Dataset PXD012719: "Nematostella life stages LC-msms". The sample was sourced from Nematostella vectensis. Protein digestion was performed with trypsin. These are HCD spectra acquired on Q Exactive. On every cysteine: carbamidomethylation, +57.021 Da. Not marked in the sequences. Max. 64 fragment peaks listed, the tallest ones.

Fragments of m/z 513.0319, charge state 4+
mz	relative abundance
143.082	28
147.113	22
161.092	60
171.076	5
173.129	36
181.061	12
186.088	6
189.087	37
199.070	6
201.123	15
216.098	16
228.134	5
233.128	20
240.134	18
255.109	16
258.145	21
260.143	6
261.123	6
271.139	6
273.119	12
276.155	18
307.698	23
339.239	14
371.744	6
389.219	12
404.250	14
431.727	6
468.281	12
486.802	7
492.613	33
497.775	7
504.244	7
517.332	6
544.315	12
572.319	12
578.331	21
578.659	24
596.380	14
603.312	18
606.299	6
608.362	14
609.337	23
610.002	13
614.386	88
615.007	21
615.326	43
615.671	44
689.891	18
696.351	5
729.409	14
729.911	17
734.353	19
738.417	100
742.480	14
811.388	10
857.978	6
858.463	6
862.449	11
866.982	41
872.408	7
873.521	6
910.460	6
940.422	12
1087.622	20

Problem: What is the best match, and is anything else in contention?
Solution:
1) TSQGSLPYKDVMKPLKEK, 99%

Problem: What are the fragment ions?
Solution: 147.113 [y1], 161.092 [a2], 171.076 [b2-H2O], 173.129 [internal SL-CO], 186.088 [internal QG], 189.087 [b2], 201.123 [internal SL], 216.098 [internal SQ], 233.128 [internal PY-CO], 255.109 [internal SQG-H2O], 258.145 [y2-H2O], 260.143 [internal MK], 261.123 [internal PY], 273.119 [internal SQG], 276.155 [y2], 307.698 [y5²⁺], 339.239 [internal KPL], 371.744 [y6²⁺], 389.219 [internal PYK], 404.250 [y3], 468.281 [internal PLKE], 486.802 [y8²⁺], 492.613 [y12³⁺], 504.244 [internal PYKD], 517.332 [y4], 544.315 [y9²⁺], 578.331 [y15³⁺], 596.380 [y5-H2O], 603.312 [internal PYKDV], 608.362 [y10²⁺], 614.386 [y5], 689.891 [y11²⁺], 729.409 [y12-H2O²⁺], 729.911 [y12-NH3²⁺], 734.353 [internal PYKDVM], 738.417 [y12²⁺], 742.480 [y6], 857.978 [y15-H2O²⁺], 858.463 [y15-NH3²⁺], 866.982 [y15²⁺], 873.521 [y7], 1087.622 [y9]

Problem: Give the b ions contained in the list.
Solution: b2.

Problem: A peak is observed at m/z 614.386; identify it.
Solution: What appears at m/z 614.386 is y5, namely the last 5 residues (PLKEK), charge 1+.